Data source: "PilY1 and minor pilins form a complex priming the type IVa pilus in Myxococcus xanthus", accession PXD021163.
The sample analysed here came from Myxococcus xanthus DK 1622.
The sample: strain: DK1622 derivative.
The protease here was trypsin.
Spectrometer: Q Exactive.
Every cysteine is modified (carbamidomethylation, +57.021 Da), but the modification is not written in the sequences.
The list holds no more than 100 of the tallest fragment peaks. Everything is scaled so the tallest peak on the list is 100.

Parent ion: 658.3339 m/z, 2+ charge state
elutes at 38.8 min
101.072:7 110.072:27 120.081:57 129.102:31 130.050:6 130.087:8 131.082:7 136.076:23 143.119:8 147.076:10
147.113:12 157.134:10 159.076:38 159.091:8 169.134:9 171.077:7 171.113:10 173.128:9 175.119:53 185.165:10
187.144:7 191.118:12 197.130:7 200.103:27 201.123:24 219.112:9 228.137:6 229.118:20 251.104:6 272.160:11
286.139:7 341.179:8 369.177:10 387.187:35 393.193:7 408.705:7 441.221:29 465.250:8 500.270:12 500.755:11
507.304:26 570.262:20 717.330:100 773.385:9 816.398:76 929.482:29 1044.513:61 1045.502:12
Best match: TGLDLVFEHER
Confidence: low
Could also be: TGLDIVFEHER [low]
Measured neutral mass: 1314.653 Da
Explained peaks for the first candidate:
y1	175.119
y3	441.221
y4	570.262
y5	717.330
y6	816.398
y6(2+)	408.705
y7	929.482
y8	1044.513
b2	159.076
b3	272.160
b4	387.187
b5	500.270
b4-H2O	369.177
a2	131.082
internal-GL-CO	143.119
internal-GL	171.113
internal-LD-CO	201.123
internal-LD	229.118
internal-GLD	286.139
imm(H)	110.072
imm(F)	120.081